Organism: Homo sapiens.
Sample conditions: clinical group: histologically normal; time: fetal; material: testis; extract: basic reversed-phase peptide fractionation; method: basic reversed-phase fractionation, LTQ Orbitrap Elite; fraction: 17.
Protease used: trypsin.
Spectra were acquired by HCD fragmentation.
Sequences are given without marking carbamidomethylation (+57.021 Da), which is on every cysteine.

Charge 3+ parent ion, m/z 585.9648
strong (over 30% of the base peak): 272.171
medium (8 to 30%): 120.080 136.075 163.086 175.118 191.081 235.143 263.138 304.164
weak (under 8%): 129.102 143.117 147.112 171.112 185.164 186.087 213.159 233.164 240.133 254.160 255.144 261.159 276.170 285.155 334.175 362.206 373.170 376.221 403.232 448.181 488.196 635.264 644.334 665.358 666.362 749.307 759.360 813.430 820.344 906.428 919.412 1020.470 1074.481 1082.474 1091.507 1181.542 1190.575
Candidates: {"[Carbamyl]-FLVYVANFDEKDPR": "confident"}
Chemical formula: C81H118N20O24; Theoretical neutral mass: 1754.8628 Da; Mass error: +5.6 ppm; Bonds covered: 11 of 13; Source protein: Rab GDP dissociation inhibitor beta (GDI2, P50395); Location: 143-156; Neutral mass: 1754.873 Da; Residues the ladder does not order: E10-D12
Identified fragments:
272.17: y_2
163.09: a_1
191.08: b_1
304.16: b_2
120.08: immonium F
235.14: int. VY-CO
136.08: immonium Y
263.14: int. VY
175.12: y_1
1091.51: y_9
403.23: b_3
185.16: int. LV-CO
255.14: y_2-NH3
1020.47: y_8
906.43: y_7
759.36: y_6
213.16: int. LV
644.33: y_5
254.16: y_2-H2O
362.21: int. VYV
488.20: int. DEKD
1190.58: y_10
186.09: int. AN
373.17: int. DEK
285.16: int. VAN
1074.48: y_9-NH3
334.18: int. YVA
376.22: int. LVY
276.17: a_2
171.11: int. VA
448.18: int. ANFD
665.36: b_5
143.12: int. VA-CO